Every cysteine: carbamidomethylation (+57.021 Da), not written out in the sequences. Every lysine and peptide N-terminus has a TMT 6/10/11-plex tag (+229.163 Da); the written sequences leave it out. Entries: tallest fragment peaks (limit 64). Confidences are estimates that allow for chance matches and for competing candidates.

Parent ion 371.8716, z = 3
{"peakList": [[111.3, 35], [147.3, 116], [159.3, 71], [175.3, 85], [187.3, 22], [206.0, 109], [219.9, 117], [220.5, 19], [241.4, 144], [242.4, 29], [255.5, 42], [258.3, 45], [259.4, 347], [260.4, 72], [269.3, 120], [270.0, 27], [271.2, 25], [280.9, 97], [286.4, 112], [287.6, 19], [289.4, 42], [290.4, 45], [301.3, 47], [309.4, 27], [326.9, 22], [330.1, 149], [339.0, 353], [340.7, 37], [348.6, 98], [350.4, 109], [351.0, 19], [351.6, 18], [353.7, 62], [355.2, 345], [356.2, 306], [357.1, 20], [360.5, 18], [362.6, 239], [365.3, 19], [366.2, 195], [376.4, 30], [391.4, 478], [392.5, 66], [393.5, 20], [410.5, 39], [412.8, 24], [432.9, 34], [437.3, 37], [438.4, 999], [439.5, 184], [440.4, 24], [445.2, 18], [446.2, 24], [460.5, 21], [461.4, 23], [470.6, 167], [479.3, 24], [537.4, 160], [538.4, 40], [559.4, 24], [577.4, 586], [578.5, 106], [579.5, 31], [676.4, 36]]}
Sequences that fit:
#1 AHVWTDR [fairly confident]
Modifications: only the fixed ones; Formula: C47[13C]4H77N14[15N]O13; Precursor error: -0.0 ppm; Intensity explained: 59%; Protein match: Matrix remodeling-associated protein 8 (Mxra8, Q9DBV4); Protein positions: 189-195; Measured neutral mass: 1112.593 Da; Residues whose order the peaks leave open: none
Peaks accounted for:
- b2, 438.4
- y4, 577.4
- y3, 391.4
- y5 2+, 339.0
- b4 2+, 362.6
- prec-H2O 3+, 366.2
- b2 iso1, 439.5
- b6 2+, 470.6
- b3, 537.4
- b3 2+, 269.3
- b2 2+, 219.9
- y4 iso1, 578.5
- y1, 175.3
- imm(W), 159.3
- y3 iso1, 392.5
- b1, 301.3
- y2, 290.4
- y4 2+, 289.4
- b3 iso1, 538.4
- a2, 410.5
- y5, 676.4

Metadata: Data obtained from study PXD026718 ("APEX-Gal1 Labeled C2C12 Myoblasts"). The sample was taken from Mus musculus. Sample conditions: strain: C2C12; material: myoblast cells; treatment: APEX-galectin-1 proximity labeling; extract: streptavidin enrichment of biotinylated proteins. Digest: trypsin. Fragment spectra were generated by CID and measured on Orbitrap Fusion. Low-resolution MS/MS; allow 0.5 m/z on fragment masses.